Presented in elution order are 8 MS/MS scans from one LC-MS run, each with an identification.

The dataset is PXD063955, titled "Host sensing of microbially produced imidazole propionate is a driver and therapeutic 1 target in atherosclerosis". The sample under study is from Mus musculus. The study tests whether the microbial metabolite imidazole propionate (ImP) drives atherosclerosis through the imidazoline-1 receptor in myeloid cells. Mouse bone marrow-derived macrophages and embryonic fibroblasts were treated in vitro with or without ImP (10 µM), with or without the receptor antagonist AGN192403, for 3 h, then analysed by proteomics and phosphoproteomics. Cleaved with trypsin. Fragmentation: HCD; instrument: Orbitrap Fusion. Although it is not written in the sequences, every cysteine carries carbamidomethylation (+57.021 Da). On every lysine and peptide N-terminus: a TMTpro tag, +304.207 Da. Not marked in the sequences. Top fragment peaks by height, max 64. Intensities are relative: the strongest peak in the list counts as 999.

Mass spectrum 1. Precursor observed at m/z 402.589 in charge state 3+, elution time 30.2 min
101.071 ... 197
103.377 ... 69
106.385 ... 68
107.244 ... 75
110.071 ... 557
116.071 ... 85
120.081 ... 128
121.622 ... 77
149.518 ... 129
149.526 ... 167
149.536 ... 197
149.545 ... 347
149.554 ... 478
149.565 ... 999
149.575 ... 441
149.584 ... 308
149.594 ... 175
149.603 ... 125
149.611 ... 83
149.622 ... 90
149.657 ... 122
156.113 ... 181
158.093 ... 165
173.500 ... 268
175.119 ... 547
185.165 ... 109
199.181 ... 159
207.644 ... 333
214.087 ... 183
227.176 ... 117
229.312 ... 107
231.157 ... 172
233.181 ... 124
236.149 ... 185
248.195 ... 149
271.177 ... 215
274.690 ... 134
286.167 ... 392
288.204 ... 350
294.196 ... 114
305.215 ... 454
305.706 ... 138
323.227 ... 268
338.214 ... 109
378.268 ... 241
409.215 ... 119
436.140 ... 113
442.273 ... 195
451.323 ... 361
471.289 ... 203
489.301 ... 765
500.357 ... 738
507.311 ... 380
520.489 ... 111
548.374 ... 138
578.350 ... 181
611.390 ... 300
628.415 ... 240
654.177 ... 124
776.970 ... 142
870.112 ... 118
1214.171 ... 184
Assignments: immonium Q 101.07, y1-NH3 158.09, y1 175.12, y2-NH3 271.18, y2 288.20, intact tag 305.22, a1 378.27, b2-H2O 489.30, y4 500.36, b2 507.31, b3 578.35, y5-NH3 611.39, y5 628.42
Peptide: TTAQVLIR [0.98]
Modifications: only the fixed ones
Share of listed intensity explained: 33%

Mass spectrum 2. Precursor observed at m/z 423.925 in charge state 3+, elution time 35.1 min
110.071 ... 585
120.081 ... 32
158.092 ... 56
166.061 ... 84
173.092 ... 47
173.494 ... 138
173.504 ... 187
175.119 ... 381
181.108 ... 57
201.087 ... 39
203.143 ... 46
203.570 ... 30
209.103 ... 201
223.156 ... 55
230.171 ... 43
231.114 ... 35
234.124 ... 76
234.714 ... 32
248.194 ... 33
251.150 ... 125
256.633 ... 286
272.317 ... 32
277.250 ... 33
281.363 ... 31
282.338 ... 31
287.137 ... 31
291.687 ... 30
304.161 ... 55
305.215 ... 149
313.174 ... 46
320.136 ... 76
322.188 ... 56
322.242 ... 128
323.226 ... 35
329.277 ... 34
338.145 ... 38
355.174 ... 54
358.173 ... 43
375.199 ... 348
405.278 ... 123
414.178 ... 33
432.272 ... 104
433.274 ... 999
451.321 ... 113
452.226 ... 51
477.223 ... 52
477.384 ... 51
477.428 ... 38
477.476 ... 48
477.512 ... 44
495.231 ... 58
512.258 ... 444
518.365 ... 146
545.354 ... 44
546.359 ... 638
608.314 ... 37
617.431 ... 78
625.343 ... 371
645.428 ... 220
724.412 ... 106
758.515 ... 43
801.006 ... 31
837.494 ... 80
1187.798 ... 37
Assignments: immonium H 110.07, y1-NH3 158.09, internal AE-CO 173.09, y1 175.12, internal HA-CO 181.11, internal AE 201.09, internal HA 209.10, internal IH-CO 223.16, internal IH 251.15, y4++ 256.63, y2-NH3 287.14, y2 304.16, intact tag 305.22, y5++ 313.17, internal HAE-H2O 320.14, internal IHA 322.19, internal HAE 338.15, y3-NH3 358.17, y3 375.20, a1 405.28, b1 433.27, y4-NH3 495.23, y4 512.26, a2 518.37, b2 546.36, y5-NH3 608.31, a3 617.43, y5 625.34, b3 645.43, y6 724.41, b4 758.52, y7 837.49
Peptide: QLVIHAER [0.99]
Modifications: only the fixed ones
Share of listed intensity explained: 77%

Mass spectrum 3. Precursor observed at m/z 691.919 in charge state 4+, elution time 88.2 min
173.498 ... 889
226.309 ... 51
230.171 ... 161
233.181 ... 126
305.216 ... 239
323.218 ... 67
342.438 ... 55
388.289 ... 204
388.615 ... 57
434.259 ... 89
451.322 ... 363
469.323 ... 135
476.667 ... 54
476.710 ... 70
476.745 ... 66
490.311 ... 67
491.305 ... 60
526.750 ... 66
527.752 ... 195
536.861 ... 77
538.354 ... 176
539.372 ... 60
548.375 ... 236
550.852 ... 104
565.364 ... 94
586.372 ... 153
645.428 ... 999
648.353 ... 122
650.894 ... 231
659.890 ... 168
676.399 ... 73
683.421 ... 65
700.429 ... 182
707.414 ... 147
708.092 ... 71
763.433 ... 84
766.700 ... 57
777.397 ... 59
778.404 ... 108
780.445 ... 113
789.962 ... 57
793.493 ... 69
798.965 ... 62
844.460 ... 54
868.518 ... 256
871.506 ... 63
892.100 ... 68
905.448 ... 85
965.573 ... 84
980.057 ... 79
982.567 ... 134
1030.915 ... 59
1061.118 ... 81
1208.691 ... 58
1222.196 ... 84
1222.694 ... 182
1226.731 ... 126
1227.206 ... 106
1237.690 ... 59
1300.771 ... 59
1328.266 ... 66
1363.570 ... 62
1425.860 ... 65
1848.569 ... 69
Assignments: intact tag 305.22, y3++ 323.22, y1 451.32, b3++ 469.32, y4++ 539.37, y2 548.38, b4++ 550.85, b5++ 586.37, y3 645.43, b6++ 650.89, y6++ 683.42, b7++ 700.43, b10+++ 707.41, b8++ 780.45, b6 1300.77
Peptide: KLSYAEVCQKPPK [0.99]
Modifications: only the fixed ones
Share of listed intensity explained: 37%

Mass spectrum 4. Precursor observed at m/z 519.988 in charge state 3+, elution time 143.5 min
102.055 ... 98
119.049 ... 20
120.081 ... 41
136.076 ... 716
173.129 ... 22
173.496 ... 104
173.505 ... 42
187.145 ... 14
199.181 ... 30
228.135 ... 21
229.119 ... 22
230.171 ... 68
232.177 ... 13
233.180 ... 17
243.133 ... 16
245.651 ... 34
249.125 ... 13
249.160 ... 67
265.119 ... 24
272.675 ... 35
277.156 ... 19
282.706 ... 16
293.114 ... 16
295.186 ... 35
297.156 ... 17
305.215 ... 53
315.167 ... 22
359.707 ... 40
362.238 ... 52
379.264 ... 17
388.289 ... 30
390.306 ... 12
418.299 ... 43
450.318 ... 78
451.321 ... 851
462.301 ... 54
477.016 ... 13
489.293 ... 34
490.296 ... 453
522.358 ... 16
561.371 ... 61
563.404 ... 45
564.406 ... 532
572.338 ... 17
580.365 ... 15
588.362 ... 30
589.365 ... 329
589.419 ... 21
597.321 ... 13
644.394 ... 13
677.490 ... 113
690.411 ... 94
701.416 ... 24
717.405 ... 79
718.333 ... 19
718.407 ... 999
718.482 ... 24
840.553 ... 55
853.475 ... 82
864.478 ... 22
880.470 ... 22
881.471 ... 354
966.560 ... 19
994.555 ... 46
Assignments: immonium E 102.06, immonium Y 136.08, internal QV 228.14, internal VE 229.12, internal YL-CO 249.16, internal EY-CO 265.12, internal YL 277.16, y2++ 282.71, internal EY 293.11, intact tag 305.22, b1 362.24, y1 451.32, a2 462.30, b2 490.30, a3 561.37, y2 564.41, b3-NH3 572.34, b3 589.37, y3 677.49, a4 690.41, b4 718.41, y4 840.55, a5 853.48, b5 881.47, a6 966.56, b6 994.56
Peptide: GQVEYLLK [0.99]
Modifications: only the fixed ones
Share of listed intensity explained: 82%

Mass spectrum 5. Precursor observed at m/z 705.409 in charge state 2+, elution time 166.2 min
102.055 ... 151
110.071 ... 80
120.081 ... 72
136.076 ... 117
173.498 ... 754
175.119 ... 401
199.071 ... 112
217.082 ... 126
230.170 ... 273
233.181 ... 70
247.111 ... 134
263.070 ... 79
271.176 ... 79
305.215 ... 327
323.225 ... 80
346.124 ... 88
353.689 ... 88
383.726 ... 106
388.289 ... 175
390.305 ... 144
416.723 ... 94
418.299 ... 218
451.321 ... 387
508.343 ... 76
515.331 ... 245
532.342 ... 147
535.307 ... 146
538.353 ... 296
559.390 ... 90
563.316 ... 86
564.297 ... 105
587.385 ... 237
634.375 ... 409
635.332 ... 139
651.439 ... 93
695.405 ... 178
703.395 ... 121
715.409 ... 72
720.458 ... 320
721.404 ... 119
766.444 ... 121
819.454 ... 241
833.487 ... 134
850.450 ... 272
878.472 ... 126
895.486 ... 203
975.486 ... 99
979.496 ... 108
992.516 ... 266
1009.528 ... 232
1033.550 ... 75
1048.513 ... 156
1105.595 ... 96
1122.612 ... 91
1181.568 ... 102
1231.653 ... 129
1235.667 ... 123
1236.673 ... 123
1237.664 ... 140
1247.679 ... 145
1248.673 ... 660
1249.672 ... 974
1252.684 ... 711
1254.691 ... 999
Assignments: immonium E 102.06, immonium Y 136.08, y1 175.12, y2-NH3 271.18, intact tag 305.22, a1 390.31, b1 418.30, y4 515.33, b2 532.34, b3 695.41, y6 715.41, b4 766.44, y7 878.47, b5 895.49, y8-NH3 975.49, y8 992.52, b6 1009.53, b7-NH3 1105.60, b7 1122.61
Peptide: LNYAENLLR [0.99]
Modifications: only the fixed ones
Share of listed intensity explained: 25%

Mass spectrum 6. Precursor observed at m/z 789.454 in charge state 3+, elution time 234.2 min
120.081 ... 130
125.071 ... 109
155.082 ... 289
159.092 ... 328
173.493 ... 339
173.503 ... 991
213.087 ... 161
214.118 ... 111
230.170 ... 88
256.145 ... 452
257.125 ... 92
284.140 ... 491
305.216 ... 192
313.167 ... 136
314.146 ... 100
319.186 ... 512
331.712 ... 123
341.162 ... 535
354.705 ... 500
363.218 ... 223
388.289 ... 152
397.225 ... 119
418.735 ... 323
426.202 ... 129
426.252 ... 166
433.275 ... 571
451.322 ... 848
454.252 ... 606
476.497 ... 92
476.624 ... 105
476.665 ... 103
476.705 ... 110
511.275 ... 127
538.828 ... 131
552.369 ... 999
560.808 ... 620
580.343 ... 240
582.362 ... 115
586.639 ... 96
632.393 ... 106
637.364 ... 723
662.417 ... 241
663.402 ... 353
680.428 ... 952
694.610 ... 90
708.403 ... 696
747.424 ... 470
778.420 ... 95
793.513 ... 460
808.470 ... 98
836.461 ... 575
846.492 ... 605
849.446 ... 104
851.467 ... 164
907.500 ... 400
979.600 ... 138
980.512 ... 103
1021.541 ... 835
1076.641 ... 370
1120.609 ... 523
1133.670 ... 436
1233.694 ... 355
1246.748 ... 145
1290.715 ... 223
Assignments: immonium F 120.08, internal GP 155.08, immonium W 159.09, internal NV 214.12, internal PW-CO 256.15, internal GAQ 257.13, internal PW 284.14, intact tag 305.22, internal QAN 314.15, y3-H2O++ 331.71, internal GPW 341.16, internal PWI 397.23, b1 433.28, y1 451.32, y6++ 538.83, y2 552.37, b2 580.34, b3 637.36, y3-H2O 662.42, y3-NH3 663.40, y3 680.43, b4 708.40, y4 793.51, a5 808.47, b5 836.46, b6 907.50, y5 979.60, b7 1021.54, y6 1076.64, b8 1120.61, y7 1133.67, b9 1233.69, y8 1246.75, b10 1290.72
Peptide: QFGAQANVIGPWIQTK [0.99]
Modifications: only the fixed ones
Share of listed intensity explained: 64%

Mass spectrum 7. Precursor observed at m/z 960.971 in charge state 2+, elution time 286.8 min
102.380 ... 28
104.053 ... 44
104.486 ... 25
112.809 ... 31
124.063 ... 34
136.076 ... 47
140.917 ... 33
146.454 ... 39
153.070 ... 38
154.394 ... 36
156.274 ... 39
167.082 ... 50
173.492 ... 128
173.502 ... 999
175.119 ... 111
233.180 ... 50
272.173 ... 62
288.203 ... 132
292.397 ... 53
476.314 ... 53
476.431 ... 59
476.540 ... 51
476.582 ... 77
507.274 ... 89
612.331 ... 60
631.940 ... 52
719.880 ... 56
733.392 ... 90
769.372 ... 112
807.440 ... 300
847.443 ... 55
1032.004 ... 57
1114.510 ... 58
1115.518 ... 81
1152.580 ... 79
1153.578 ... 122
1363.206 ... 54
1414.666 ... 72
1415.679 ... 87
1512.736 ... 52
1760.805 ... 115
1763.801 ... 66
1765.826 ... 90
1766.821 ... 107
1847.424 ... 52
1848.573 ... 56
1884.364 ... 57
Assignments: immonium M 104.05, immonium Y 136.08, y1 175.12, y2 288.20, b2 507.27, b4 769.37, y6 807.44, b7 1114.51, y9 1152.58, y11 1414.67, y11 isotope 1415.68
Peptide: SDFDMVDYLNELR [0.90]
Modifications: only the fixed ones
Share of listed intensity explained: 27%

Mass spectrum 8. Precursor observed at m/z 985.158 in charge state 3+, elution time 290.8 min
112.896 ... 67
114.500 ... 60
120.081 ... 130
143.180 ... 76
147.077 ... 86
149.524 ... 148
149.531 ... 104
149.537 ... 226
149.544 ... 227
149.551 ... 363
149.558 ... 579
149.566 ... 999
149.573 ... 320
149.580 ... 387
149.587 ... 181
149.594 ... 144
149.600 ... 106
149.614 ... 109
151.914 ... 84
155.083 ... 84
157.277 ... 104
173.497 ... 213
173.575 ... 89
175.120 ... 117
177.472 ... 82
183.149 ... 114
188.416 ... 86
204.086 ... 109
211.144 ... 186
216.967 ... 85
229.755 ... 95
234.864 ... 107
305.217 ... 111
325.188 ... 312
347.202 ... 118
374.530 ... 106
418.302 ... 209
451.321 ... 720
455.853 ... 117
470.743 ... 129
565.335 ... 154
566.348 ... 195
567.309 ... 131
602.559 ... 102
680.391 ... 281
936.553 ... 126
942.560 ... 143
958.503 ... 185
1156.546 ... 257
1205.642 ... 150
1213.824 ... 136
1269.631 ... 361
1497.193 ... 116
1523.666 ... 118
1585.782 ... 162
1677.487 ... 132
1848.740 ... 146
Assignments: immonium F 120.08, intact tag 305.22, internal PLN 325.19, b1 418.30, y1 451.32, y5-H2O++ 470.74, b2 565.34, y2 566.35, y3 680.39, y5 958.50, b8 1156.55, b9-CH4SO 1205.64, b9 1269.63
Peptide: LM[Oxidation]SSNSTDLPLNIECFMNDK [0.90]
Modifications: oxidation on M2
Share of listed intensity explained: 30%